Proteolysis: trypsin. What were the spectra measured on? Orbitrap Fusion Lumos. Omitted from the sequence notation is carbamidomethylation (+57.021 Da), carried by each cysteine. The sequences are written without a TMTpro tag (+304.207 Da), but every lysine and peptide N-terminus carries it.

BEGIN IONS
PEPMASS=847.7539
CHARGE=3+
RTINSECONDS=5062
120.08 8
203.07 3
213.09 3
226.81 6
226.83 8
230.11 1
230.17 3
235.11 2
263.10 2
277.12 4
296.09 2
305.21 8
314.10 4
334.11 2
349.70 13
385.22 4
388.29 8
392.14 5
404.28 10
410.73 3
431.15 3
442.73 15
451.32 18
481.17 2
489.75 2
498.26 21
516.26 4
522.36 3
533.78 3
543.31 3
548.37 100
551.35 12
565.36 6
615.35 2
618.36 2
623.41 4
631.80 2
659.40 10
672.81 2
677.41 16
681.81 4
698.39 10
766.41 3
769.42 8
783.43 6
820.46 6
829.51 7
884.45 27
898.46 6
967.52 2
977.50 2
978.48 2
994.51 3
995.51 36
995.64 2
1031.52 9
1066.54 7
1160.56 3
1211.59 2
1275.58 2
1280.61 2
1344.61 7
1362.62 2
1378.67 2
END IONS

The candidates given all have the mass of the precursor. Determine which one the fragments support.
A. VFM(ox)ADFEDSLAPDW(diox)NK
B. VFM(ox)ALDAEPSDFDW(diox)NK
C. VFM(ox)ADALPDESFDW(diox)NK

Answer: A (VFM(ox)ADFEDSLAPDW(diox)NK). Compare the matched b and y ions: 17 for A, 9 for B and 9 for C.

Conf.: strong
Identified fragments:
451.32,y1
565.36,y2
783.43,y3
898.46,y4
995.51,y5
498.26,y5++
1066.54,y6
533.78,y6++
404.28,b1
551.35,b2
698.39,b3
769.42,b4
884.45,b5
1031.52,b6
1160.56,b7
1275.58,b8
1362.62,b9
766.41,y3-NH3
977.50,y5-H2O
978.48,y5-NH3
489.75,y5-NH3++
820.46,b5-CH4SO
967.52,b6-CH4SO
1211.59,b8-CH4SO
1344.61,b9-H2O
203.07,int. DS
213.09,int. PD
235.11,int. DF-CO
263.10,int. DF
277.12,int. FE
334.11,int. DW(diox)
392.14,int. DFE
431.15,int. PDW(diox)
481.17,int. FM(ox)AD
120.08,imm(F)
305.21,cleaved tag